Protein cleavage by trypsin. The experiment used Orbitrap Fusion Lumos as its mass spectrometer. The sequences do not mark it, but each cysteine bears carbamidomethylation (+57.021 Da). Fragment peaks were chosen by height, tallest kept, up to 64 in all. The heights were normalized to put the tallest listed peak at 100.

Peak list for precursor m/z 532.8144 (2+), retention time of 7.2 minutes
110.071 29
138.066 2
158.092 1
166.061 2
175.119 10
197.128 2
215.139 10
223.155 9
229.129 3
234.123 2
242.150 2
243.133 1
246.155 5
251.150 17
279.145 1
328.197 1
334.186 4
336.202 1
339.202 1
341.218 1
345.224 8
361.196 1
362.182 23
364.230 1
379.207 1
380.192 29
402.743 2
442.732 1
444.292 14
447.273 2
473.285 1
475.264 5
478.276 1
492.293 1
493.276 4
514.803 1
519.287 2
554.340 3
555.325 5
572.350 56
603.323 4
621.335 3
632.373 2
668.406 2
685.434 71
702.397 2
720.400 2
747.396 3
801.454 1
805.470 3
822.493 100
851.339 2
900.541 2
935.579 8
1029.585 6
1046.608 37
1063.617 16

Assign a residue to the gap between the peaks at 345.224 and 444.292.
Observed 99.068, residue mass 99.068, matched to valine (V).

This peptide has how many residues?
9 residues.

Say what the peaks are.
y1 = 175.12, y2 = 246.16, y3 = 345.22, y4 = 444.29, y5 = 572.35, y6 = 685.43, y7 = 822.49, y8 = 935.58, b2 = 243.13, b3 = 380.19, b4 = 493.28, b5 = 621.34, b6 = 720.40, y1-NH3 = 158.09, y2-NH3 = 229.13, y3-NH3 = 328.20, y5-NH3 = 555.33, y6-NH3 = 668.41, y7-NH3 = 805.47, b3-H2O = 362.18, b4-H2O = 475.26, b5-H2O = 603.32, b6-H2O = 702.40, b7-H2O = 801.45, a2 = 215.14, internal-LH-CO = 223.16, internal-LQ = 242.15, internal-LH = 251.15, internal-LQV = 341.22, internal-HLQ = 379.21, internal-HLQV = 478.28, internal-LHLQ = 492.29, immonium H = 110.07

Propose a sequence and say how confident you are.
ELHLQVVAR
How sure: 99%

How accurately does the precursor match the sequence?
The calculated value is m/z 532.8142, and the resulting error is +0.4 ppm.

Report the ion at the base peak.
The ion y7 gives the peak at m/z 822.493; it corresponds to the last 7 residues (HLQVVAR), charge 1+.

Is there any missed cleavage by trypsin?
No site was missed.